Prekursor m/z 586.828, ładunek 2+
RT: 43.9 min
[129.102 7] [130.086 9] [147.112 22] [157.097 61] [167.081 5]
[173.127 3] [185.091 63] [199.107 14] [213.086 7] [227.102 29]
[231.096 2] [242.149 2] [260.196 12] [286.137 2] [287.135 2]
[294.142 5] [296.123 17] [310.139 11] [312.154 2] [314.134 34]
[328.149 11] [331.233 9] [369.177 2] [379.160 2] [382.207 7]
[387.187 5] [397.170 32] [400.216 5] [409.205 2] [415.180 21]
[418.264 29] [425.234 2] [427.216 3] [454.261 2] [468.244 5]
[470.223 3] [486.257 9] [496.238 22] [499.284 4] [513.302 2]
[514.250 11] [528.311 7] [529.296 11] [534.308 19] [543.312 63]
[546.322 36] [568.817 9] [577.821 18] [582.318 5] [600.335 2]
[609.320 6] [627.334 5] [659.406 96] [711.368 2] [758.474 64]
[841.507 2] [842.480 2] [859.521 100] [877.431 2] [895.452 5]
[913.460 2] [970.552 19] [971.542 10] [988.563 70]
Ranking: {"SPETVLQSAIK": 0.99}
Formula: C51H89N13O18; Monoisotopic mass: 1171.6449 Da; Intensity explained: 94%; Bond coverage: 10 of 10; Source protein: Ubiquitin carboxyl-terminal hydrolase 25 (USP25, Q9UHP3); Residues: 772-782; Neutral mass: 1171.641 Da; Order not fixed by the main ion series: none
Ions assigned: 129.102 = y1-H2O; 130.086 = y1-NH3; 147.112 = y1; 157.097 = a2; 167.081 = b2-H2O; 185.091 = b2; 199.107 = int. PE-CO; 213.086 = int. ET-H2O; 227.102 = int. PE; 231.096 = int. ET; 242.149 = int. LQ; 260.196 = y2; 286.137 = a3; 287.135 = int. QSA; 296.123 = b3-H2O; 310.139 = int. PET-H2O; 314.134 = b3; 328.149 = int. PET; 331.233 = y3; 387.187 = a4; 397.170 = b4-H2O; 400.216 = int. LQSA; 415.180 = b4; 418.264 = y4; 427.216 = int. PETV; 486.257 = a5; 496.238 = b5-H2O; 514.250 = b5; 528.311 = y5-H2O; 529.296 = y5-NH3; 534.308 = y10-H2O 2+; 543.312 = y10 2+; 546.322 = y5; 577.821 = p-H2O 2+; 609.320 = b6-H2O; 627.334 = b6; 659.406 = y6; 758.474 = y7; 841.507 = y8-H2O; 859.521 = y8; 895.452 = b9-H2O; 913.460 = b9; 970.552 = y9-H2O; 971.542 = y9-NH3; 988.563 = y9

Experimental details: The biological material was derived from Homo sapiens. For digestion, trypsin was used. Fragmentation type: HCD.